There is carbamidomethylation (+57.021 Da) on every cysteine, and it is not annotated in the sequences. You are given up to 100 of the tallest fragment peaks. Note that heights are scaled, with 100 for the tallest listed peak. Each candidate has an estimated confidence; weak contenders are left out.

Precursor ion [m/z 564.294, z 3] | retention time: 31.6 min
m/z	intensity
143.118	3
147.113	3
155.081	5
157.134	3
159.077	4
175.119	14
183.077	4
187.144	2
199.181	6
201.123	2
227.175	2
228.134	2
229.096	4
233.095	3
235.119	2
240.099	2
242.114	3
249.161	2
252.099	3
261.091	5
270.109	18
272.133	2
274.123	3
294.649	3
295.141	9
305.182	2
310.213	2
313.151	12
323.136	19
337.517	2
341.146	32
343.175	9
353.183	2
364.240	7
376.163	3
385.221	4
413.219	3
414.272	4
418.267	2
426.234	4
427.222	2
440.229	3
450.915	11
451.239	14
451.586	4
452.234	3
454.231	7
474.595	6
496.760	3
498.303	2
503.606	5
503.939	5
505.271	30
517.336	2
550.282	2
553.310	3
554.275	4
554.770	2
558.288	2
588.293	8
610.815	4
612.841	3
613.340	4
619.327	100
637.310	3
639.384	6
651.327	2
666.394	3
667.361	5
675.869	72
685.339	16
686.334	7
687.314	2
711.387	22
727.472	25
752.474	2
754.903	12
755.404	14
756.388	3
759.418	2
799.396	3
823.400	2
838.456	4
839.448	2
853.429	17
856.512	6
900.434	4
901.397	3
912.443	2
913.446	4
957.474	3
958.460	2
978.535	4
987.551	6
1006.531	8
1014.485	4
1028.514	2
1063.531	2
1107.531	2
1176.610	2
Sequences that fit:
1. (pyro)-QASALIDRPAPHFER (near certain)
Molecular formula: C75H115N23O22; Matched intensity: 69%; Cleavages seen: 9 of 14; Source protein: Protein 4.1 (EPB41, P11171); Position in protein: 519-533
Peak annotations: 155.081 a(2), 159.077 internal-AS, 175.119 y(1), 183.077 b(2), 199.181 internal-LI-CO, 227.175 internal-LI, 235.119 internal-PH, 242.114 a(3), 252.099 b(3)-H2O, 270.109 b(3), 294.649 y(4)²⁺, 313.151 a(4), 323.136 b(4)-H2O, 341.146 b(4), 343.175 y(5)²⁺, 385.221 internal-IDR, 426.234 a(5), 427.222 y(7)²⁺, 440.229 internal-DRPA, 454.231 b(5), 474.595 y(12)³⁺, 496.760 y(8)-NH3²⁺, 498.303 internal-LIDR, 503.606 y(13)³⁺, 503.939 y(13)³⁺ iso1, 505.271 y(8)²⁺, 550.282 internal-PAPHF, 554.275 y(9)-NH3²⁺, 558.288 precursor-H2O³⁺, 588.293 y(4), 610.815 y(10)-NH3²⁺, 619.327 y(10)²⁺, 667.361 y(11)-NH3²⁺, 675.869 y(11)²⁺, 685.339 y(5), 711.387 y(12)²⁺, 754.903 y(13)²⁺, 755.404 y(13)²⁺ iso1, 853.429 y(7), 978.535 a(10), 1006.531 b(10), 1107.531 y(9)-NH3

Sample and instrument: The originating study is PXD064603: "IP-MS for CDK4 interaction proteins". Sample organism: Homo sapiens. The sample: strain: HEK-293T; material: cells; genotype: Flag empty vector; treatment: anti-Flag immunoprecipitation; time: 48 h after transfection; extract: Flag M2-agarose pull-down, SDS-PAGE. The digesting enzyme was trypsin. How were the spectra acquired? On Orbitrap Fusion Lumos, using HCD.